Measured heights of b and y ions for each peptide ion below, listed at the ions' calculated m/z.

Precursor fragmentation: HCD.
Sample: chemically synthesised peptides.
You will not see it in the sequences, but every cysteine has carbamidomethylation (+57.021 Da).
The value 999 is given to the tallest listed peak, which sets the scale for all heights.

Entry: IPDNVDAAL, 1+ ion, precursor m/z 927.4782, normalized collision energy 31
211.144 239 b2+
326.171 134 b3+
440.214 879 b4+
539.282 701 b5+
654.309 999 b6+
725.346 358 b7+
796.384 253 b8+
814.394 373 y8+

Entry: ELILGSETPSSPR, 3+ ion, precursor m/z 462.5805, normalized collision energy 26
175.119 160 y1+
243.134 200 b2+
272.148 649 y5++
272.172 30 y2+
322.672 80 y6++
356.218 80 b3+
359.204 40 y3+
387.193 30 y7++
446.236 180 y4+
459.220 70 y9++
469.302 50 b4+
515.762 80 y10++
543.289 999 y5+
644.336 120 y6+
742.398 60 b7+
917.432 70 y9+

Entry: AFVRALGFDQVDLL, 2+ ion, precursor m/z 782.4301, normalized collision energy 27
132.102 50 y1+
219.113 180 b2+
245.186 450 y2+
318.181 50 b3+
360.213 100 y3+
431.750 20 b8++
459.281 50 y4+
474.282 160 b4+
489.264 150 b9++
545.319 150 b5+
553.293 609 b10++
587.340 60 y5+
602.827 230 b11++
658.404 999 b6+
660.341 779 b12++
702.367 20 y6+
715.425 240 b7+
716.883 100 b13++
862.493 609 b8+
906.457 40 y8+
977.520 360 b9+
1090.578 20 y10+
1105.579 559 b10+
1204.647 460 b11+
1246.679 30 y11+
1319.674 929 b12+
1345.747 20 y12+
1432.758 60 b13+

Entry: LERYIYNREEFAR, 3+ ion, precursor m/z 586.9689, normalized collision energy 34
175.119 876 y1+
243.134 210 b2+
246.156 111 y2+
281.653 37 b4++
338.195 25 b5++
393.224 432 y3+
399.235 271 b3+
404.209 99 y6++
461.230 74 y7++
522.267 395 y4+
542.762 345 y8++
554.799 259 b8++
562.298 197 b4+
599.304 370 y9++
619.320 148 b9++
651.310 555 y5+
675.382 382 b5+
680.836 999 y10++
683.841 826 b10++
757.375 419 b11++
792.894 444 b12++
838.446 173 b6+
952.489 86 b7+

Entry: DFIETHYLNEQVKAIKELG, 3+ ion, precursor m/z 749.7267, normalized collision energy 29
189.123 432 y2+
263.103 999 b2+
318.166 54 y3+
376.187 378 b3+
379.742 135 y7++
429.276 54 y8++
446.261 270 y4+
493.306 54 y9++
505.229 108 b4+
557.827 54 y10++
559.345 108 y5+
567.267 54 b9++
606.277 54 b5+
614.848 81 y11++
630.382 216 y6+
631.788 108 b10++
671.390 108 y12++
695.817 81 b11++
743.336 108 b6+
745.352 27 b12++
752.922 243 y13++
758.477 324 y7+
821.452 432 y14++
844.918 216 b14++
857.545 108 y8+
871.975 324 y15++
901.460 162 b15++
906.399 135 b7+
936.497 351 y16++
965.507 81 b16++
985.604 27 y9+
993.039 189 y17++
1019.483 108 b8+
1030.028 162 b17++
1133.526 81 b9+
1228.690 27 y11+
1262.569 81 b10+
1390.627 54 b11+